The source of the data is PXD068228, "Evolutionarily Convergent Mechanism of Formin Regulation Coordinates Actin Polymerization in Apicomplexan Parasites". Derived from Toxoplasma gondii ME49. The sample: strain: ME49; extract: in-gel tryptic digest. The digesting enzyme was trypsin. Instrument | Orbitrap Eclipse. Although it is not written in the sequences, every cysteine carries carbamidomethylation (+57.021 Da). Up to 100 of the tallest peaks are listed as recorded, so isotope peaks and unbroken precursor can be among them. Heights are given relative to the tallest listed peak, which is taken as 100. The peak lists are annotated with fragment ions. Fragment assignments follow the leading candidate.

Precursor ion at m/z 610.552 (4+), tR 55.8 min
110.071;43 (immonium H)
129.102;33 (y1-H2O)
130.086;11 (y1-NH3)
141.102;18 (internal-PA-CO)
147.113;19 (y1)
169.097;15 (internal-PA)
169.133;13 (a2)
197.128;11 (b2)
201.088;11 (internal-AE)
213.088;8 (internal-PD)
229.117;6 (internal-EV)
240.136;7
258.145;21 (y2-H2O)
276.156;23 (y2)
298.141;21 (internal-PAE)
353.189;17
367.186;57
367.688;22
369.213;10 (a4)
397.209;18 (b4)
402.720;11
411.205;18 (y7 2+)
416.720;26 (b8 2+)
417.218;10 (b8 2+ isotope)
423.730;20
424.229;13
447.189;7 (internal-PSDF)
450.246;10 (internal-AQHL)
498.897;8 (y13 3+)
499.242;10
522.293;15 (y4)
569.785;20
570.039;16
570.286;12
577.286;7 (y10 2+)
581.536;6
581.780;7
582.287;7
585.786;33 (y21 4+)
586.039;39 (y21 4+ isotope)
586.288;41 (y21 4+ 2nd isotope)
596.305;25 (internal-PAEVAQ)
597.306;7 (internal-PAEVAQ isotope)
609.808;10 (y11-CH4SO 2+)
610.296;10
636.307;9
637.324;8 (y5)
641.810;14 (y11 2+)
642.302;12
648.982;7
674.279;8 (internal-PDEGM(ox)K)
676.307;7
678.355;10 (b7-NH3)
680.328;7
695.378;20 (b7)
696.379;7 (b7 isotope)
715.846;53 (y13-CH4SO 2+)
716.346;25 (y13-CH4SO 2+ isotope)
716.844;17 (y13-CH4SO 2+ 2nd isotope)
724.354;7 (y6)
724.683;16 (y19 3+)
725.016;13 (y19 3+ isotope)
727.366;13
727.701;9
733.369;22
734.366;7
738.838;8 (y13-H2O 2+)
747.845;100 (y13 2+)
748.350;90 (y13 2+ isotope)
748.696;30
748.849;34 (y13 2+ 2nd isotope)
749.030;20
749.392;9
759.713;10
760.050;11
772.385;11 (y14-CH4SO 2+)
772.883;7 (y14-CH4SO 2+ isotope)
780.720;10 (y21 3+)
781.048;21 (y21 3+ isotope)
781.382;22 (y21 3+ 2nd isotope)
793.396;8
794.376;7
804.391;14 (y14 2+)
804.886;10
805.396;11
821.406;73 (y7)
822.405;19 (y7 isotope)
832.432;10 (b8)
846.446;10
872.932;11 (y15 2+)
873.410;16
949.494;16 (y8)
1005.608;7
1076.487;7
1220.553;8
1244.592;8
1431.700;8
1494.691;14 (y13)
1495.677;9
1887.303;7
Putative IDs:
1) VPAEVAQHLPDEGM(ox)KPSDFVEK: 0.99
Modifications: oxidation on M14
Calculated mass: 2438.1788 Da
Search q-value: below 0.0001
From protein: Eukaryotic translation initiation factor 3 subunit C (TGME49_294620, S8GL66)
Organism: Toxoplasma gondii
Order not fixed by the main ion series: V5-Q7, P10-D11, G13-M14, F19-V20